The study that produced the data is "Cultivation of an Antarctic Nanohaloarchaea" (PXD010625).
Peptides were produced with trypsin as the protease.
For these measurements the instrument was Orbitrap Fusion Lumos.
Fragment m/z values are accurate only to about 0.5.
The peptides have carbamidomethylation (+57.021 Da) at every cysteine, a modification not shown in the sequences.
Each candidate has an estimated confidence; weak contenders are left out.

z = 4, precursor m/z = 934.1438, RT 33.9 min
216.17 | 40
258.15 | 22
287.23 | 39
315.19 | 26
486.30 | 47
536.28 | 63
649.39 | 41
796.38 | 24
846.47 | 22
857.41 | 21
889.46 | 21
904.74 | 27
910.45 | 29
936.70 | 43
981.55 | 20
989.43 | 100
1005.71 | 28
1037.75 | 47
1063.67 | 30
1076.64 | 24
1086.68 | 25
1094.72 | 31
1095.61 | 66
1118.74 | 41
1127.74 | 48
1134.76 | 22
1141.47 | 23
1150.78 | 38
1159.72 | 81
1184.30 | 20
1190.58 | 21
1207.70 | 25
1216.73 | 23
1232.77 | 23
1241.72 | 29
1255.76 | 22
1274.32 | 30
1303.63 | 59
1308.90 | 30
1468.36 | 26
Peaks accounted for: 216.17 -> b3, 315.19 -> b4, 536.28 -> y5, 649.39 -> y6, 796.38 -> y7, 857.41 -> b9, 910.45 -> y8, 936.70 -> y17++, 981.55 -> y9, 1037.75 -> y19++, 1094.72 -> y20++, 1095.61 -> y10, 1159.72 -> y21++, 1255.76 -> b24++, 1303.63 -> b13, 1308.90 -> y24++
Peptide call: SAGVPCLDGPYADIEDSDGFRESAENANM[Oxidation]IGCDGK
Est. probability: 0.90
Precursor mass error: -4.1 ppm | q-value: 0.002 | Neutral mass: 3732.546 Da